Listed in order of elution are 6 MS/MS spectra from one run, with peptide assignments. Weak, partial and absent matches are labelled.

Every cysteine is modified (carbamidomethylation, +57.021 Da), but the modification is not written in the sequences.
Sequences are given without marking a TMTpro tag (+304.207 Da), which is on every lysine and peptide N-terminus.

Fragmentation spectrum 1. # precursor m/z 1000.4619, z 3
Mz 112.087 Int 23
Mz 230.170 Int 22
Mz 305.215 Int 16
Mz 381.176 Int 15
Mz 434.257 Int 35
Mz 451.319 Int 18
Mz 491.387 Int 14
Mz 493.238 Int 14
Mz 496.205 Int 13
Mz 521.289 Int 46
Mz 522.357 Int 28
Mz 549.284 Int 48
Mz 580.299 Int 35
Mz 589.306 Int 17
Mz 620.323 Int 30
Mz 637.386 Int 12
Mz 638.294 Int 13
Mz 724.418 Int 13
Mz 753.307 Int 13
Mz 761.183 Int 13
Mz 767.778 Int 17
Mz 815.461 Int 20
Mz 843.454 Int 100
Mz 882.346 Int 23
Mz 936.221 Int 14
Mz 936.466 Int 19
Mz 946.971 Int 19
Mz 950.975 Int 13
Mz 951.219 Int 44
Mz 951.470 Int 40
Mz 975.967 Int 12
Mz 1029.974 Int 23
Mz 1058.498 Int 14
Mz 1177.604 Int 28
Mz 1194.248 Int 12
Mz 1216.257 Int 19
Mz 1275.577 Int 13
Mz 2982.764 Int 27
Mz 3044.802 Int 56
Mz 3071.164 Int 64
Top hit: ESPPQPPADDGAEEPGS(+79.97)ETSDAK
Confidence: 45%
Next best: ESPPQPPADDGAEEPGSET(+79.97)SDAK, probability 40%
Localization is not certain.
Source protein: Microtubule-associated protein tau (Mapt, P10637) | Residues: 34-56
Assignments for the leading candidate:
843.454  b5
521.289  b2
434.257  b1
522.357  y2
1177.604  y9-H3PO4
1029.974  y18-H3PO4^2+
815.461  a5
451.319  y1
589.306  y9-H3PO4^2+
305.215  whole tag
381.176  internal-PPAD
724.418  y4
496.205  internal-PPADD
638.294  y9^2+
1275.577  y9
637.386  y3

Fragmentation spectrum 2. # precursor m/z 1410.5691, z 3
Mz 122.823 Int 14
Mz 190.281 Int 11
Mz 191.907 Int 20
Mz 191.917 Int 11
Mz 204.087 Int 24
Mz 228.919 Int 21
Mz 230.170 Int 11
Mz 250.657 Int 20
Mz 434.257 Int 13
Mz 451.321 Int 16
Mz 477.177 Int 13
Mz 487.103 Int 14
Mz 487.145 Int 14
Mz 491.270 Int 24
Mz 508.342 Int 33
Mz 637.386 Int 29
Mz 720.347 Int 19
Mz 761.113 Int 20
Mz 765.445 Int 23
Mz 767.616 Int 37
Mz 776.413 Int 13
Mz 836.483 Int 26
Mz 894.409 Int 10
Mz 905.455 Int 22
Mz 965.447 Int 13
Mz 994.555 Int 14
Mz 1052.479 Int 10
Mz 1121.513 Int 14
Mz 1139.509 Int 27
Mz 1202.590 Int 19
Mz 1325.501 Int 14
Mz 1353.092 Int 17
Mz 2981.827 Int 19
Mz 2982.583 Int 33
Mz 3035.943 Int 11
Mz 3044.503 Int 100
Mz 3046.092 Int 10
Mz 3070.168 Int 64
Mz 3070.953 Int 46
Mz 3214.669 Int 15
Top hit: EGGGDSSASSPTEEEQEQGEMS(+79.97)ACS(+79.97)DEGTAQEGK
Confidence: 30%
Next best: EGGGDSSASSPT(+79.97)EEEQEQGEMSACS(+79.97)DEGTAQEGK, probability 25%; EGGGDSSASSPT(+79.97)EEEQEQGEMS(+79.97)ACSDEGTAQEGK, probability 15%; EGGGDSSASS(+79.97)PTEEEQEQGEMSACS(+79.97)DEGTAQEGK, probability 10%
Localization is not certain.
Assignments for the leading candidate:
508.342  y2
637.386  y3
1139.509  b10
836.483  y5
491.270  b2
765.445  y4
720.347  b5
451.321  y1
994.555  y7
1121.513  b10-H2O
434.257  b1
965.447  b8
1052.479  b9
894.409  b7

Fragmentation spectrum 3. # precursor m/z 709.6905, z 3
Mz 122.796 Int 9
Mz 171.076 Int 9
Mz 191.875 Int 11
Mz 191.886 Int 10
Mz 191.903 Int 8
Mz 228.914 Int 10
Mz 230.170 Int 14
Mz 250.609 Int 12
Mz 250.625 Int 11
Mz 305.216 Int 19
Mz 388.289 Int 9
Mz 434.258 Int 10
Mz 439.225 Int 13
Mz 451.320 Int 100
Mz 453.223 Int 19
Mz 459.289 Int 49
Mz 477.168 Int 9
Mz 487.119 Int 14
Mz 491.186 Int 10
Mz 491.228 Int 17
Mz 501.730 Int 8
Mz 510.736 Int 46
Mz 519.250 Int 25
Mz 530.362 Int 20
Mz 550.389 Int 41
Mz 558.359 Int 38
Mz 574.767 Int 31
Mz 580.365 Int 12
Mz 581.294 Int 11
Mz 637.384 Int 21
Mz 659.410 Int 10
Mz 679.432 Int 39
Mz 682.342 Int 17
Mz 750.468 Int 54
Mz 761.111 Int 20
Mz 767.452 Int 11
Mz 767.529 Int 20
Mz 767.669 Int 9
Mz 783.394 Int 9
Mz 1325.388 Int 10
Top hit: EM(+15.99)TTS(+79.97)ADQIAEVK
Confidence: 90%
Next best: EM(+15.99)TT(+79.97)SADQIAEVK, probability 5%
Localization is not certain.
Mods: oxidation on M2 and phosphorylation on S5 | Theoretical neutral mass: 2126.0463 Da | Source protein: Protein phosphatase Slingshot homolog 2 (Ssh2, Q5SW75) | Residues: 483-495
Assignments for the leading candidate:
451.320  y1
750.468  y4
550.389  y2
679.432  y3
305.216  whole tag
682.342  b3
581.294  b2
434.258  b1
783.394  b4

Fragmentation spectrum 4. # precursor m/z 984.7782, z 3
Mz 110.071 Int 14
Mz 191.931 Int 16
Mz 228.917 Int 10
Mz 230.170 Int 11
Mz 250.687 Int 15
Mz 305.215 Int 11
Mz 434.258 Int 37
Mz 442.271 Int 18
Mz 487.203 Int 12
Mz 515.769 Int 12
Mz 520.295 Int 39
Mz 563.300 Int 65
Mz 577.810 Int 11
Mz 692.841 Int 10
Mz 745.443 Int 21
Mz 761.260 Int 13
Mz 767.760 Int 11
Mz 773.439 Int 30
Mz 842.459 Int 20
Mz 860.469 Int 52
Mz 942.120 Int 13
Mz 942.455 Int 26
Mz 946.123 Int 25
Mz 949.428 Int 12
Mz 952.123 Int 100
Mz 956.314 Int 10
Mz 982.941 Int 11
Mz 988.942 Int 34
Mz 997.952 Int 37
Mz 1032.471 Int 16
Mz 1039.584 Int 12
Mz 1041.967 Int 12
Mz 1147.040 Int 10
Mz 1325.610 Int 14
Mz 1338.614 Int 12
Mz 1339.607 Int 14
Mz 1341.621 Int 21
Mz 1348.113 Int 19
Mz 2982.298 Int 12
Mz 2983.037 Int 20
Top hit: EEPISPPGEDDDDDSS(+79.97)ERFK
Confidence: 55%
Next best: EEPISPPGEDDDDDS(+79.97)SERFK, probability 35%
Localization is not certain.
Source protein: Metabotropic glutamate receptor 1 (Grm1, P97772) | Residues: 1093-1112
Assignments for the leading candidate:
952.123  precursor-H3PO4^3+
563.300  b2
860.469  b5
520.295  y6-H3PO4^2+
434.258  b1
997.952  y15-H3PO4^2+
773.439  b4
745.443  a4
842.459  b5-H2O
442.271  y4^2+
949.428  y14-H3PO4^2+
1039.584  y6-H3PO4
305.215  whole tag
577.810  y7-H3PO4^2+
692.841  y9-H3PO4^2+

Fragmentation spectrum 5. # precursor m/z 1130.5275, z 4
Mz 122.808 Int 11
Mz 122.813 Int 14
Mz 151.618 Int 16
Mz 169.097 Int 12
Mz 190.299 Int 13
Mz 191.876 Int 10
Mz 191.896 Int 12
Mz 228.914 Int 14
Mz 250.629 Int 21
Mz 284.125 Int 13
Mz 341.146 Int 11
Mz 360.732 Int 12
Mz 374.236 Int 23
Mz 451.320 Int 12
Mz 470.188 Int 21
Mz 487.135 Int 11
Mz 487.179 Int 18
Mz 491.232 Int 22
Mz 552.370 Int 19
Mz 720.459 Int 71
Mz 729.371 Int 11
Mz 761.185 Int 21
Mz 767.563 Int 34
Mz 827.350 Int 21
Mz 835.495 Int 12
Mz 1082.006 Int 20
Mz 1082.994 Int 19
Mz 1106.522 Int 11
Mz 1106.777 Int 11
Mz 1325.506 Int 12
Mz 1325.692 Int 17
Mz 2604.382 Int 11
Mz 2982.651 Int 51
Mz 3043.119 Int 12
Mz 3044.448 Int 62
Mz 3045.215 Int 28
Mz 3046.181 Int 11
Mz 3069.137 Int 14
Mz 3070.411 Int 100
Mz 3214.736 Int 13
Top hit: SPEQPAESDT(+79.97)PSELELSGHGPAAEASGAAGDPADADPATK
Confidence: 20%
Next best: S(+79.97)PEQPAESDTPSELELSGHGPAAEASGAAGDPADADPATK, probability 10%; SPEQPAES(+79.97)DTPSELELSGHGPAAEASGAAGDPADADPATK, probability 10%; SPEQPAESDTPSELELSGHGPAAEAS(+79.97)GAAGDPADADPATK, probability 5%
Localization is not certain.
Assignments for the leading candidate:
720.459  y4
552.370  y2
360.732  y4^2+
835.495  y5
451.320  y1
729.371  b4-NH3

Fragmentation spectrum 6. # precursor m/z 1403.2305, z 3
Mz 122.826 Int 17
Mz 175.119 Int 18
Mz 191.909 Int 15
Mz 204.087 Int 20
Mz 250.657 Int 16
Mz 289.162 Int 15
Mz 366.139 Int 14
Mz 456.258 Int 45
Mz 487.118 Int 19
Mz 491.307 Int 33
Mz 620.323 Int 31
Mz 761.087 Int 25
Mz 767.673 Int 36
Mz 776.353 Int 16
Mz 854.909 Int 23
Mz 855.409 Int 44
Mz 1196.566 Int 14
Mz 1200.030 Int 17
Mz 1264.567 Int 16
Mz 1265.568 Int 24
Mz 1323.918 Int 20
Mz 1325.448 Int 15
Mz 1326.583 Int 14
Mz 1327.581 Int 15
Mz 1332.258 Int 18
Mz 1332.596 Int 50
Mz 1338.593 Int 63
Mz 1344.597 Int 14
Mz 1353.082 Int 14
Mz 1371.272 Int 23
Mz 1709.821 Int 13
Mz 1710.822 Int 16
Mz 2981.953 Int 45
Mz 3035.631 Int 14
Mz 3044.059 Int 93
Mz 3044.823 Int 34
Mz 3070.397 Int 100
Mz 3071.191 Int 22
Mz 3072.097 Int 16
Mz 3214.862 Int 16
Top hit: AEDMLS(+79.97)EDTDADHGSDTGTS(+79.97)PPHLGTCGLATGEENR
Confidence: 35%
Next best: AEDMLS(+79.97)EDTDADHGS(+79.97)DTGTSPPHLGTCGLATGEENR, probability 10%
Localization is not certain.
Assignments for the leading candidate:
855.409  y16^2+ M+1
620.323  b3
1265.568  y12 M+1
854.909  y16^2+
175.119  y1
1264.567  y12
776.353  y7
289.162  y2

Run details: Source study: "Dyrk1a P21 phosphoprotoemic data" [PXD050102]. The origin of the sample is Mus musculus. Experimental condition: material: whole brain; time: postnatal day 21; extract: phosphopeptide immunoaffinity enrichment. The digesting enzyme was trypsin. Fragmentation by HCD; spectra measured on Orbitrap Fusion.